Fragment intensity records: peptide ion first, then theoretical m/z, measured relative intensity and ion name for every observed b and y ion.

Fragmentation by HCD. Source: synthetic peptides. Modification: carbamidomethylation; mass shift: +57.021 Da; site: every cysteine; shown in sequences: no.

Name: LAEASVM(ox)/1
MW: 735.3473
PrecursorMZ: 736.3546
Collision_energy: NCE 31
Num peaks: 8
166.05 100 y1
185.13 45 b2
265.12 63 y2
314.17 43 b3
352.15 25 y3
385.21 23 b4
423.19 16 y4
472.24 17 b5

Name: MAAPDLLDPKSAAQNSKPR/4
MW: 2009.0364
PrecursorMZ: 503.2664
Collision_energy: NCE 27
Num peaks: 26
203.08 20 b2
272.17 2 y2
274.12 10 b3
395.22 35 y11(3+)
400.72 2 y7(2+)
479.76 9 y9(2+)
487.30 2 y4
508.95 2 y14(3+)
543.80 3 y10(2+)
547.30 4 y15(3+)
579.65 100 y16(3+)
592.33 42 y11(2+)
599.29 2 b6
601.34 5 y5
603.33 33 y17(3+)
627.01 3 y18(3+)
641.33 2 b13(2+)
649.84 11 y12(2+)
706.39 12 y13(2+)
729.40 2 y6
762.93 10 y14(2+)
800.44 2 y7
820.44 13 y15(2+)
827.40 1 b8
868.97 8 y16(2+)
958.51 3 y9

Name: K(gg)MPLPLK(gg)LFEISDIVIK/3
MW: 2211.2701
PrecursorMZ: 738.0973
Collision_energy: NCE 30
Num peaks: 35
147.11 12 y1
260.20 16 y2
292.66 1 b4(2+)
341.19 1 b5(2+)
359.27 12 y3
374.19 69 b2
471.24 2 b3
472.35 11 y4
518.80 14 b7(2+)
532.31 3 y9(2+)
575.34 9 b8(2+)
584.32 44 b4
587.38 7 y5
648.88 5 b9(2+)
674.41 36 y6
681.38 3 b5
709.92 16 y11(2+)
766.46 5 y12(2+)
769.94 3 b11(2+)
787.49 43 y7
794.46 23 b6
814.98 100 y13(2+)
870.97 4 b13(2+)
871.53 11 y14(2+)
916.53 56 y8
920.05 76 y15(2+)
927.51 5 b14(2+)
977.05 3 b15(2+)
985.57 4 y16(2+)
1036.60 10 b7
1063.60 73 y9
1149.68 4 b8
1176.69 39 y10
1418.83 4 y11
1628.96 4 y13

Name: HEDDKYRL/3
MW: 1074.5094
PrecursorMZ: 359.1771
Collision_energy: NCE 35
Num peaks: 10
132.10 2 y1
267.11 35 b2
288.20 22 y2
290.18 3 y4(2+)
347.70 4 y5(2+)
382.14 29 b3
451.27 100 y3
497.16 14 b4
579.36 7 y4
694.39 1 y5